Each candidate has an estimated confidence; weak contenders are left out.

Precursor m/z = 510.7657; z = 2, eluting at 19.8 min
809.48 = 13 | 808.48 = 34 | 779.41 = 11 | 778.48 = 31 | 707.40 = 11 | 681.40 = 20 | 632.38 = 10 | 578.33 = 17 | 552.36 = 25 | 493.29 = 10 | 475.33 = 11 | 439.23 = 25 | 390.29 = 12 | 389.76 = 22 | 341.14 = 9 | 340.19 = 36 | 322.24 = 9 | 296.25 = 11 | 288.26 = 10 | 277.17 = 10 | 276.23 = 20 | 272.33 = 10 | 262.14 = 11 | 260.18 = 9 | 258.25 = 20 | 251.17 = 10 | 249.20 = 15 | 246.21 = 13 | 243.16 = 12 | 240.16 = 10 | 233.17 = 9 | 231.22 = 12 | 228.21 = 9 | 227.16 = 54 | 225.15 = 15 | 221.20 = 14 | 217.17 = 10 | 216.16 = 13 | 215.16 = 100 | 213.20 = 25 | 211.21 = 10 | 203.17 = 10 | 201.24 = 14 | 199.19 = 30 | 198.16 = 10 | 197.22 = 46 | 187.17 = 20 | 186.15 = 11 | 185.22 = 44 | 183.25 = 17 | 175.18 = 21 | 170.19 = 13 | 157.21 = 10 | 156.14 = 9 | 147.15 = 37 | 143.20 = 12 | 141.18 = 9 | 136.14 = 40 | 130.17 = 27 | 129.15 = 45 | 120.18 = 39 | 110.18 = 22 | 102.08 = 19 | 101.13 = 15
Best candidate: ELPEIYEK, probability 99%
PTMs: none | Bonds covered: 6 of 7 | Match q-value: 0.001 | Species: Apis mellifera | Neutral mass: 1019.517 Da
Fragment annotation:
809.48 = 13 [?] | 808.48 = 34 [?] | 779.41 = 11 [y6 isotope] | 778.48 = 31 [y6] | 707.40 = 11 [?] | 681.40 = 20 [y5] | 632.38 = 10 [?] | 578.33 = 17 [?] | 552.36 = 25 [y4] | 493.29 = 10 [?] | 475.33 = 11 [?] | 439.23 = 25 [y3] | 390.29 = 12 [?] | 389.76 = 22 [y6++] | 341.14 = 9 [?] | 340.19 = 36 [b3] | 322.24 = 9 [b3-H2O] | 296.25 = 11 [?] | 288.26 = 10 [?] | 277.17 = 10 [?] | 276.23 = 20 [y2] | 272.33 = 10 [?] | 262.14 = 11 [?] | 260.18 = 9 [?] | 258.25 = 20 [?] | 251.17 = 10 [?] | 249.20 = 15 [?] | 246.21 = 13 [?] | 243.16 = 12 [b2] | 240.16 = 10 [?] | 233.17 = 9 [?] | 231.22 = 12 [?] | 228.21 = 9 [?] | 227.16 = 54 [?] | 225.15 = 15 [b2-H2O] | 221.20 = 14 [?] | 217.17 = 10 [?] | 216.16 = 13 [?] | 215.16 = 100 [a2] | 213.20 = 25 [?] | 211.21 = 10 [?] | 203.17 = 10 [?] | 201.24 = 14 [?] | 199.19 = 30 [?] | 198.16 = 10 [?] | 197.22 = 46 [?] | 187.17 = 20 [?] | 186.15 = 11 [?] | 185.22 = 44 [?] | 183.25 = 17 [?] | 175.18 = 21 [?] | 170.19 = 13 [?] | 157.21 = 10 [?] | 156.14 = 9 [?] | 147.15 = 37 [y1] | 143.20 = 12 [?] | 141.18 = 9 [?] | 136.14 = 40 [Y immonium] | 130.17 = 27 [?] | 129.15 = 45 [y1-H2O] | 120.18 = 39 [?] | 110.18 = 22 [?] | 102.08 = 19 [a1] | 101.13 = 15 [?]

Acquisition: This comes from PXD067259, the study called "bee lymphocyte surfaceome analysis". The sample originates from Apis mellifera. Recorded for this sample: material: hemocytes; extract: cell-surface tryptic shaving peptides. Protease used: trypsin. Which instrument and fragmentation? Orbitrap Exploris 240 and HCD. MS2 resolution: low (0.5 m/z tolerance).